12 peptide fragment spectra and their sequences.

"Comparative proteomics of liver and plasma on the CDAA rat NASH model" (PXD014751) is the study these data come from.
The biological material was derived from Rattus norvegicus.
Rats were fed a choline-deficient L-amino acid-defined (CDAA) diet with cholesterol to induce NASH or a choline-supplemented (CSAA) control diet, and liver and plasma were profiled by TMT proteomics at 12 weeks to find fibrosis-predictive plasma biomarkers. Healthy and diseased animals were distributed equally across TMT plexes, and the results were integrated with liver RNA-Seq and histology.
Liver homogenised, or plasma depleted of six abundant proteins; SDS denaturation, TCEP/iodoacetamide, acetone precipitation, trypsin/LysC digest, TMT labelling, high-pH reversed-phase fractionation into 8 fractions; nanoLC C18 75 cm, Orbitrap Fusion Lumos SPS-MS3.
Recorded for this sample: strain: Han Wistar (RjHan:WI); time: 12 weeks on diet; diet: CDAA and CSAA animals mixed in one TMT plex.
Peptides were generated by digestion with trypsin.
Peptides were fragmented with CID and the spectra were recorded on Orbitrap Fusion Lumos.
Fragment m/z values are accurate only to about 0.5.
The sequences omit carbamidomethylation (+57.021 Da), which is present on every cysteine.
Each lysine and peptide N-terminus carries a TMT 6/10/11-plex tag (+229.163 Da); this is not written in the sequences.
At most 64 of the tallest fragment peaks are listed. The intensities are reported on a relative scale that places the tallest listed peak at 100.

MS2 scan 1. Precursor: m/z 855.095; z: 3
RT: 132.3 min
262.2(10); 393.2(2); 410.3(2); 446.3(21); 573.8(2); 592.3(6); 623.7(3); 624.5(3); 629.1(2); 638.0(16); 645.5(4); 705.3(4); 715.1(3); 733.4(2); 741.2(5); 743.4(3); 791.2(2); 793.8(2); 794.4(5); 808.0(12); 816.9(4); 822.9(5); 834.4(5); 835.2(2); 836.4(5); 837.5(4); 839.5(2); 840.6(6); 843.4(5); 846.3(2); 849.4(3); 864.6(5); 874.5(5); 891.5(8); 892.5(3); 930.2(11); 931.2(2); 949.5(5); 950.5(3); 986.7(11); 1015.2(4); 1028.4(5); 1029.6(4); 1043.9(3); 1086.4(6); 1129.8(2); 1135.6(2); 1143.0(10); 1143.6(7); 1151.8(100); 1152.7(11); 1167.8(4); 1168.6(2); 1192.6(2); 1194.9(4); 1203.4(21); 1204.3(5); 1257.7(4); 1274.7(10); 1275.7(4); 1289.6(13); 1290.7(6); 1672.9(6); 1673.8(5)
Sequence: YLNRDPTGQPGGELMLGGTDSR (near certain)
Mods: only the fixed ones
Molecular formula: C105[13C]4H176N31[15N]O37S
Calculated monoisotopic mass: 2562.2699 Da
Share of listed intensity explained: 69%
Cleavage: one end was not made by the enzyme
Order not shown by the fragments: L2-D5, P6-G8, G18-D20, S21-R22
Explained peaks: y2+ = 262.2, b1+ = 393.2, b5++ = 446.3, b8++ = 573.8, y6+ = 592.3, b9++ = 638.0, y13++ = 645.5, y7+ = 705.3, b11++ = 715.1, b12++ = 743.4, b13++ = 808.0, y8+ = 836.4, b14++ = 864.6, b5-NH3+ = 874.5, b5+ = 891.5, b5+ isotope = 892.5, b15++ = 930.2, y9+ = 949.5, y9+ isotope = 950.5, b16++ = 986.7, b17++ = 1015.2, y11+ = 1135.6, b20-H2O++ or b20-NH3++ = 1143.0, b20++ = 1151.8, y12+ = 1192.6, b9-NH3+ = 1257.7, b9+ = 1274.7, b9+ isotope = 1275.7, y13+ = 1289.6, y13+ isotope = 1290.7, y17+ = 1672.9, y17+ isotope = 1673.8

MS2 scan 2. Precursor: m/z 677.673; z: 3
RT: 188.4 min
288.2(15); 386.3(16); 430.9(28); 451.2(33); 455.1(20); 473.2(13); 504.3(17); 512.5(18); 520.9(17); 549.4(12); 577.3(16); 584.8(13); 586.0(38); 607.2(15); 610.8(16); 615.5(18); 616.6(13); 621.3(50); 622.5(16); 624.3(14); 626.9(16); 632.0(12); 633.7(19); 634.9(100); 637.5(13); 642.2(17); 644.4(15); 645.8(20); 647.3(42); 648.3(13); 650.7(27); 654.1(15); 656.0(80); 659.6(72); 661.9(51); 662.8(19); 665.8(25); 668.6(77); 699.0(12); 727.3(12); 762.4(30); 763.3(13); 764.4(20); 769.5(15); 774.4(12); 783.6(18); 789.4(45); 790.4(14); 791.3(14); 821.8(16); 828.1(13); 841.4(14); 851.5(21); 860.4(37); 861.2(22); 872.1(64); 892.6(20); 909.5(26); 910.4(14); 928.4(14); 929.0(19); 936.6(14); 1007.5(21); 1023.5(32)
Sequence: TDLTEAFNM[Oxidation]DPVYLR as its M+1 isotope (near certain)
Mods: oxidation on M9
Molecular formula: C87[13C]4H141N20[15N]O29S
Calculated monoisotopic mass: 2029.0029 Da
Share of listed intensity explained: 39%
Order not shown by the fragments: T1-E5, P11-V12
Explained peaks: y2+ = 288.2, y3+ = 451.2, b7++ = 504.3, y8++ = 512.5, y9++ = 586.0, y10++ = 621.3, b9++ = 634.9, y5+ = 647.3, y5+ isotope = 648.3, y6+ = 762.4, y6+ isotope = 763.3, b5+ = 789.4, b6+ = 860.4, b13++ = 872.1, y7+ = 909.5, y7+ isotope = 910.4, b14++ = 928.4, b7+ = 1007.5, y8+ = 1023.5

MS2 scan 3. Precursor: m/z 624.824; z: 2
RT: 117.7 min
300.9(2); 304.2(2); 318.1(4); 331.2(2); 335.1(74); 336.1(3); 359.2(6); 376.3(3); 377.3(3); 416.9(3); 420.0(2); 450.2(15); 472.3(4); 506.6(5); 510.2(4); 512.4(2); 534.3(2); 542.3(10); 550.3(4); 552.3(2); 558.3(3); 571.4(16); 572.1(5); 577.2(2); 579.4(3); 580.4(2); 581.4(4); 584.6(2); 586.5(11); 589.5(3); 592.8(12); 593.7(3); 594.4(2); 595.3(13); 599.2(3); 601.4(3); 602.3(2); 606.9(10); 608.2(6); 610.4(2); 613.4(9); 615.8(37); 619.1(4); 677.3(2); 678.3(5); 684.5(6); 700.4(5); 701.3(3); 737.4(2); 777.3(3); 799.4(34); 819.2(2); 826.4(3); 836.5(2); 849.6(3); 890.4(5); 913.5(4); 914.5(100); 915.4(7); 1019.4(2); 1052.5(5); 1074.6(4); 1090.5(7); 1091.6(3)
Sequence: ELVLDN[Deamidated]CR (near certain)
Mods: deamidation on N6
Molecular formula: C49[13C]4H90N13[15N]O18S
Calculated monoisotopic mass: 1247.6383 Da
Share of listed intensity explained: 61%
Order not shown by the fragments: none
Explained peaks: a1+ = 331.2, y2+ = 335.1, b1+ = 359.2, y3+ = 450.2, b2+ = 472.3, b3+ = 571.4, prec-H2O++ = 615.8, y5+ = 678.3, b4+ = 684.5, y6+ = 777.3, b5+ = 799.4, y7+ = 890.4, b6+ = 914.5, b6+ isotope = 915.4, b7+ = 1074.6

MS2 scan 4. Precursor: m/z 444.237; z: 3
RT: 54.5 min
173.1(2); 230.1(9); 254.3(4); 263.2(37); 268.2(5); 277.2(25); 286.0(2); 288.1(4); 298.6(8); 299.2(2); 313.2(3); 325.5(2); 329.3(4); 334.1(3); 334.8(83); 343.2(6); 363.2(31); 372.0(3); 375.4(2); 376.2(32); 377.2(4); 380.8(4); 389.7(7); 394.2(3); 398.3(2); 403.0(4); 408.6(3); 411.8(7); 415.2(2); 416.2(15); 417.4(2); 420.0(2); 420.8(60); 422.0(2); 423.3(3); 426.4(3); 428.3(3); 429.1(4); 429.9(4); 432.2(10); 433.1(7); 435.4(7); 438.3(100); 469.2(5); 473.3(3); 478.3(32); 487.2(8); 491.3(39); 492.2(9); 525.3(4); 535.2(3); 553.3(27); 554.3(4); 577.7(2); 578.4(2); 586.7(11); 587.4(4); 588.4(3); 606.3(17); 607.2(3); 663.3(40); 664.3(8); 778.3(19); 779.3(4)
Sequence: VSHDGDDK (near certain)
Mods: only the fixed ones
Molecular formula: C50[13C]8H93N13[15N]2O20
Calculated monoisotopic mass: 1329.6930 Da
Share of listed intensity explained: 74%
Cleavage: one end was not made by the enzyme
Order not shown by the fragments: none
Explained peaks: b3++ = 277.2, b1+ = 329.3, b4++ = 334.8, b5++ = 363.2, y1+ = 376.2, y1+ isotope = 377.2, y5++ = 389.7, b2+ = 416.2, b2+ isotope = 417.4, b6++ = 420.8, prec-H2O+++ = 438.3, y2-H2O+ = 473.3, b7++ = 478.3, y2+ = 491.3, y2+ isotope = 492.2, a3+ = 525.3, b3+ = 553.3, b3+ isotope = 554.3, y3+ = 606.3, y3+ isotope = 607.2, y4+ = 663.3, y4+ isotope = 664.3, y5+ = 778.3, y5+ isotope = 779.3

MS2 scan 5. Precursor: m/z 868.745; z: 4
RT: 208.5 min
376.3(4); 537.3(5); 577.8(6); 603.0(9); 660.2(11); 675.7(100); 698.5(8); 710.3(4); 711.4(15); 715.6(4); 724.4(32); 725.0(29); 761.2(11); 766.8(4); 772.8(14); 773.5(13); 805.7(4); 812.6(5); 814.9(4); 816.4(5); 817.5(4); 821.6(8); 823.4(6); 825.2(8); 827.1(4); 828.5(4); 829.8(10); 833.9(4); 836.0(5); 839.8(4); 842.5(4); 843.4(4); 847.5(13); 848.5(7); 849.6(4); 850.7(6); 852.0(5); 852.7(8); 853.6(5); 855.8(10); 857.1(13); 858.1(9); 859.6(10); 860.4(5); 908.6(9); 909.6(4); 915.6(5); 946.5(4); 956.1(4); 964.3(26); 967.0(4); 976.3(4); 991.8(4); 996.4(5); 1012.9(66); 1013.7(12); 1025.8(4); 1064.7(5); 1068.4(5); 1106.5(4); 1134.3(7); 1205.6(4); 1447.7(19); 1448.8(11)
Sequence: LRSLFASAENEPPVPLVGNWRPPQPIK as its M+1 isotope (near certain)
Mods: only the fixed ones
Molecular formula: C155[13C]8H258N40[15N]2O41
Calculated monoisotopic mass: 3469.9604 Da
Share of listed intensity explained: 56%
Order not shown by the fragments: L1-E9, V14-L16, G18-W20, P22-I26
Explained peaks: y1+ = 376.3, b9++ = 603.0, b10++ = 660.2, y16+++ = 675.7, y10++ = 711.4, b11++ = 724.4, y11++ = 761.2, b12++ = 772.8, b13++ = 821.6, b5-H2O+ = 828.5, y6+ = 908.6, y6+ isotope = 909.6, y14++ = 915.6, y15++ = 964.3, b16++ = 976.3, y16++ = 1012.9, b17++ = 1025.8, y7+ = 1064.7, y18++ = 1134.3, b11+ = 1447.7, b11+ isotope = 1448.8

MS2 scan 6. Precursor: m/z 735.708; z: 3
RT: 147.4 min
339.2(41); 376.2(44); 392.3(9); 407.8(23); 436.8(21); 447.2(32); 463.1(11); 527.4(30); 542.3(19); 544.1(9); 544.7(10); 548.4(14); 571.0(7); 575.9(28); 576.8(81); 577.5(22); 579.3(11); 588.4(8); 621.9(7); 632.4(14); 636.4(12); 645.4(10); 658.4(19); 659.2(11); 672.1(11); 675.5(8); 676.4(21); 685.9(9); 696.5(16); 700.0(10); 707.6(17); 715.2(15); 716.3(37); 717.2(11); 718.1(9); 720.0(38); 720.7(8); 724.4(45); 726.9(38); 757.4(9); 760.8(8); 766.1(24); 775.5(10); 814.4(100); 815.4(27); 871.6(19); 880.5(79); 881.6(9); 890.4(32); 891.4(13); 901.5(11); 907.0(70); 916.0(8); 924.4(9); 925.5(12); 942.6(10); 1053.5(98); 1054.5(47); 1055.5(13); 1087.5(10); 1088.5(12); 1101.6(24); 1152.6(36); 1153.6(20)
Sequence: LQCTSAYPLQPEDANLR (very likely)
Mods: only the fixed ones
Molecular formula: C92[13C]4H154N25[15N]O31S
Calculated monoisotopic mass: 2204.1099 Da
Share of listed intensity explained: 38%
Cleavage: one end was not made by the enzyme
Order not shown by the fragments: L1-A6, P11-E12, D13-R17
Explained peaks: y7++ = 407.8, b8++ = 575.9, y10++ = 576.8, y5+ = 588.4, b9++ = 632.4, y11++ = 658.4, b10++ = 696.5, y7+ = 814.4, y7+ isotope = 815.4, b6+ = 890.4, b6+ isotope = 891.4, y8+ = 942.6, b7+ = 1053.5, b7+ isotope = 1054.5, y10+ = 1152.6, y10+ isotope = 1153.6

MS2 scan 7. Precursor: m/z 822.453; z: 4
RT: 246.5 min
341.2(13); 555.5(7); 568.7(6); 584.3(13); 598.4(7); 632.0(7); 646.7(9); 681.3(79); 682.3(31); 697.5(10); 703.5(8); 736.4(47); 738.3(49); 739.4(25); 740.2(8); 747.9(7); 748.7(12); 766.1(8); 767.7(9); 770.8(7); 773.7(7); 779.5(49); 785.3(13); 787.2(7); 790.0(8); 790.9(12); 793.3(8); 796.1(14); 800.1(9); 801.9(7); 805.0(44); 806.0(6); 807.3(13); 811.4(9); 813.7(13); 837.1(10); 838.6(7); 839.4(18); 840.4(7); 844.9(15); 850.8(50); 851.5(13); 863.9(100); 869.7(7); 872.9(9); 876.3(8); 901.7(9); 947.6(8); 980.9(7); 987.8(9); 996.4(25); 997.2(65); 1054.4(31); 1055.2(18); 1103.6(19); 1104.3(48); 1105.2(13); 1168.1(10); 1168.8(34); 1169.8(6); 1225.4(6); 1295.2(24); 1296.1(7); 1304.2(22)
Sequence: VIGVLVADLSLTDMHVVDVELTGPPGPTGR (very likely)
Mods: only the fixed ones
Molecular formula: C143[13C]4H245N36[15N]O45S
Calculated monoisotopic mass: 3285.7846 Da
Share of listed intensity explained: 31%
Order not shown by the fragments: V1-V4, L5-H15, V16-D18, P25-R30
Explained peaks: y7++ = 341.2, y6+ = 584.3, b4+ = 598.4, y7+ = 681.3, y7+ isotope = 682.3, y8+ = 738.3, y8+ isotope = 739.4, y15++ = 747.9, y16-NH3++ or y16-H2O++ = 807.3, y9+ = 839.4, y9+ isotope = 840.4, y17-NH3++ or y17-H2O++ = 872.9, b17-H2O++ = 987.8, b17++ or b8+ = 996.4, b18++ = 1054.4, b19++ = 1103.6, b20++ = 1168.1

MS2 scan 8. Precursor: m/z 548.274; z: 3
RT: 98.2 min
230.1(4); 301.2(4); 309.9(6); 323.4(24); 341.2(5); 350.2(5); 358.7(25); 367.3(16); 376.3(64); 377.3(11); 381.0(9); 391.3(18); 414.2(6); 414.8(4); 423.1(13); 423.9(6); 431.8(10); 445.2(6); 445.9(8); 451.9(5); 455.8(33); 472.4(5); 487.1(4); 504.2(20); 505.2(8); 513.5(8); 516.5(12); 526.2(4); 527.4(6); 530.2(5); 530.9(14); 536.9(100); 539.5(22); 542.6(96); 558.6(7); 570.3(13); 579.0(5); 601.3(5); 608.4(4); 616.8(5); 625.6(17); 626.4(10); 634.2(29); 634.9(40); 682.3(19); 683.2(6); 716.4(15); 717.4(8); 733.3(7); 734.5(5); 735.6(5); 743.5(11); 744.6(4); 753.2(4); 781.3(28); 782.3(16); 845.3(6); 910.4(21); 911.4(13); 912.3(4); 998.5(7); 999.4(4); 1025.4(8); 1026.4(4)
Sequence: CYEVEDNQK (near certain)
Mods: only the fixed ones
Molecular formula: C64[13C]8H113N15[15N]2O24S
Calculated monoisotopic mass: 1641.8074 Da
Share of listed intensity explained: 53%
Cleavage: one end was not made by the enzyme
Order not shown by the fragments: C1-E3
Explained peaks: y4++ = 367.3, y1+ = 376.3, y1+ isotope = 377.3, b4++ = 391.3, y5++ = 431.8, b5++ = 455.8, y2+ = 504.2, y2+ isotope = 505.2, b6++ = 513.5, y7-H2O++ = 536.9, b7++ = 570.3, y3-NH3+ = 601.3, b8++ = 634.2, b3+ = 682.3, b3+ isotope = 683.2, y4-NH3+ = 716.4, y4-NH3+ isotope = 717.4, y4+ = 733.3, b4+ = 781.3, b4+ isotope = 782.3, b5+ = 910.4, b5+ isotope = 911.4, b6+ = 1025.4, b6+ isotope = 1026.4

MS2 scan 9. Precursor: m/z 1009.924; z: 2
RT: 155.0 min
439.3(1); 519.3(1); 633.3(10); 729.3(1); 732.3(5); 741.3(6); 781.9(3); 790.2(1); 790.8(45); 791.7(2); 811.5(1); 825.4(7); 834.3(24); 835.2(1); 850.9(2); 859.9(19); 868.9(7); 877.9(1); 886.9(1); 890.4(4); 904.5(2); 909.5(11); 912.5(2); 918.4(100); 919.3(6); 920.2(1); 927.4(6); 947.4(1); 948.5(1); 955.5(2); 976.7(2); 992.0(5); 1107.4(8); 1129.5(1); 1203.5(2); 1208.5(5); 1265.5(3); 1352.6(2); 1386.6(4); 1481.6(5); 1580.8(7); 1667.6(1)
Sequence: ECNPCGCTGSEVSSVF (very likely)
Mods: only the fixed ones
Molecular formula: C78[13C]4H128N21[15N]O31S3
Calculated monoisotopic mass: 2017.8383 Da
Share of listed intensity explained: 17%
Cleavage: one end was not made by the enzyme
Order not shown by the fragments: E1-C2, P4-C5, G6-C7, S13-F16
Explained peaks: y4+ = 439.3, b2+ = 519.3, b3+ = 633.3, b5+ = 890.4, y9+ = 912.5, b7+ = 1107.4, b8+ = 1208.5, b9+ = 1265.5, b10+ = 1352.6, y13+ = 1386.6, b11+ = 1481.6, b12+ = 1580.8

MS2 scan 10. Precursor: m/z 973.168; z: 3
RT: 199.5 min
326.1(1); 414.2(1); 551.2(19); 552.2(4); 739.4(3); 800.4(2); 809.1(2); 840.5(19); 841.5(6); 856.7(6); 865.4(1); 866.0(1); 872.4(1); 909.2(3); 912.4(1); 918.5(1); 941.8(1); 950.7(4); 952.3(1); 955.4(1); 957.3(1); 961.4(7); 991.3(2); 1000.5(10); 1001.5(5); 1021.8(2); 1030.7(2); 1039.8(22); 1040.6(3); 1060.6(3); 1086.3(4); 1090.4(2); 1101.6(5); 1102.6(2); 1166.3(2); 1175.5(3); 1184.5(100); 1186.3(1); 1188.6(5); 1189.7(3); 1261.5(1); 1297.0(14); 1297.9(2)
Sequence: ALPVETPPPGPEDSLSTPRPVPGACF (very likely)
Mods: only the fixed ones
Molecular formula: C128[13C]4H206N31[15N]O40S
Calculated monoisotopic mass: 2916.4894 Da
Share of listed intensity explained: 80%
Cleavage: one end was not made by the enzyme
Order not shown by the fragments: A1-L2, P3-E5, P8-S16, P18-R19, P20-V21, P22-A24, C25-F26
Explained peaks: b2+ = 414.2, y5+ = 551.2, y5+ isotope = 552.2, b5+ = 739.4, b6+ = 840.5, b6+ isotope = 841.5, b16++ = 909.2, b17-H2O++ = 950.7, y19++ = 991.3, y9+ = 1000.5, y9+ isotope = 1001.5, y20++ = 1039.8, b19++ = 1086.3, y21++ = 1090.4, y10+ = 1101.6, y10+ isotope = 1102.6, b21++ = 1184.5, b24++ = 1297.0

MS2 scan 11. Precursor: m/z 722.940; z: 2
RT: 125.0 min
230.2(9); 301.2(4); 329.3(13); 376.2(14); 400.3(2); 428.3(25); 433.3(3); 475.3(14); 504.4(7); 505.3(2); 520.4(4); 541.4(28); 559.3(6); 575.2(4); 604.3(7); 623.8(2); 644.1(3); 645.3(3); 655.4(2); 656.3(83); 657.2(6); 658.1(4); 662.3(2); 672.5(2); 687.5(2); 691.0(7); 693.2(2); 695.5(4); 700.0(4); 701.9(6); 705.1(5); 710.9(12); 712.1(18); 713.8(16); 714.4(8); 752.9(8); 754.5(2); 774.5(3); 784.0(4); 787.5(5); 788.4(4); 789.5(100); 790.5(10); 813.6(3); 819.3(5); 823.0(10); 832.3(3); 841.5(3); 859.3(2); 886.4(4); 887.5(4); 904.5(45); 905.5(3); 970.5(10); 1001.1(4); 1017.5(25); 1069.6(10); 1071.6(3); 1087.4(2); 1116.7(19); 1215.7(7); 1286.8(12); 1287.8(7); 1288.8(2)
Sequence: VVIN[Deamidated]GQEVK (near certain)
Mods: deamidation on N4
Molecular formula: C59[13C]8H115N13[15N]2O19
Calculated monoisotopic mass: 1443.8703 Da
Share of listed intensity explained: 68%
Order not shown by the fragments: G5-Q6
Explained peaks: a1+ = 301.2, b1+ = 329.3, y1+ = 376.2, a2+ = 400.3, b2+ = 428.3, y2+ = 475.3, b3+ = 541.4, y3+ = 604.3, b4+ = 656.3, b4+ isotope = 657.2, b5-H2O+ = 695.5, prec-H2O++ = 713.8, y5+ = 789.5, y5+ isotope = 790.5, b6+ = 841.5, y6-H2O+ = 886.4, y6+ = 904.5, y6+ isotope = 905.5, b7+ = 970.5, y7+ = 1017.5, b8+ = 1069.6, y8+ = 1116.7

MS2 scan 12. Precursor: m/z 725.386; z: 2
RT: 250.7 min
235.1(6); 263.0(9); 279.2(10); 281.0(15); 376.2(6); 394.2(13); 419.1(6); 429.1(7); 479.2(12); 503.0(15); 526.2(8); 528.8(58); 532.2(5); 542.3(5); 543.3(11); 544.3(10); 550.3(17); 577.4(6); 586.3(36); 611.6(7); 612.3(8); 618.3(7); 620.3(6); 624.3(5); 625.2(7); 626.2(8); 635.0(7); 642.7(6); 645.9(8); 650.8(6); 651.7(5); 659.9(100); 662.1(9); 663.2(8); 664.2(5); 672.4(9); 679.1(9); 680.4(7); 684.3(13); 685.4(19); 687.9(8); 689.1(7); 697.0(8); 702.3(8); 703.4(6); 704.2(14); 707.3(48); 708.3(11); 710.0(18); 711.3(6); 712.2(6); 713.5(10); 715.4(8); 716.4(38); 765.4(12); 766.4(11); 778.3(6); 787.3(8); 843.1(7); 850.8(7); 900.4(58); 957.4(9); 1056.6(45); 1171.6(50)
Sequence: VDVEDLGVDFL (near certain)
Mods: only the fixed ones
Molecular formula: C63[13C]4H105N12[15N]O22
Calculated monoisotopic mass: 1448.7602 Da
Share of listed intensity explained: 31%
Cleavage: one end was not made by the enzyme
Order not shown by the fragments: V1-V3, F10-L11
Explained peaks: y2+ = 279.2, y3-H2O+ = 376.2, y3+ = 394.2, y5-H2O+ = 532.2, b3+ = 543.3, y5+ = 550.3, b4+ = 672.4, prec-H2O++ = 716.4, y7+ = 778.3, b5+ = 787.3, b6+ = 900.4, b7+ = 957.4, b8+ = 1056.6, b9+ = 1171.6